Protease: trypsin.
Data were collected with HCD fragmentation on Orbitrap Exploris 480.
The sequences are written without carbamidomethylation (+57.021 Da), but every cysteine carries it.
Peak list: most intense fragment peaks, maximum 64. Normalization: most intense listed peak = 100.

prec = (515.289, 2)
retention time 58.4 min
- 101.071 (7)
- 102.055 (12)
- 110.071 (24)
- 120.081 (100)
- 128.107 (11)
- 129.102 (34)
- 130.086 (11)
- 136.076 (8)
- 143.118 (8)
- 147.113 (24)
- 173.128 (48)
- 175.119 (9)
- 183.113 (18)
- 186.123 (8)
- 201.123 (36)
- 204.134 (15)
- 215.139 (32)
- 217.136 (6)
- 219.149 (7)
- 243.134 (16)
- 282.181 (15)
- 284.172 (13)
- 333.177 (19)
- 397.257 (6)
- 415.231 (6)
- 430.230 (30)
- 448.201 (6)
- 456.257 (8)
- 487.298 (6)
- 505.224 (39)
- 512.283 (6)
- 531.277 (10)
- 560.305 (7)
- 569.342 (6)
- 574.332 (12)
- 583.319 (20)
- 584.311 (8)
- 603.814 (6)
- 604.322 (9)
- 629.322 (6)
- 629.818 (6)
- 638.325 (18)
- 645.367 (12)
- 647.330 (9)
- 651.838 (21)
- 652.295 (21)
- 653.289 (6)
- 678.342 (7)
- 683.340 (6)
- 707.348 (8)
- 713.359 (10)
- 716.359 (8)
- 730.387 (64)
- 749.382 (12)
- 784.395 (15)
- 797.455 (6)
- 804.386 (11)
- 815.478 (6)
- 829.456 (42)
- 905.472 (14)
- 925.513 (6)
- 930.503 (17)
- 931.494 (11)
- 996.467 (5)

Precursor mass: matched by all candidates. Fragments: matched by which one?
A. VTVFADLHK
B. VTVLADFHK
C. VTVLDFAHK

Candidate A. Matched b and y ions stand at 10 for A, 7 for B and 7 for C.

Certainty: almost certain, 99%
Identified fragments:
y1 147.113
y2 284.172
y3 397.257
y4 512.283
y5 583.319
y6 730.387
y7 829.456
y7++ 415.231
y8 930.503
b2 201.123
y1-H2O 129.102
y1-NH3 130.086
y6-NH3 713.359
b2-H2O 183.113
b3-H2O 282.181
a2 173.128
H immonium 110.071
F immonium 120.081
Probably co-isolated: IEGPDKGVAFTPEGK [z=3] - y2 204.134, b2 243.134, y3 333.177, y4 430.230, y5 531.277, y6 678.342, y7 749.382, y9 905.472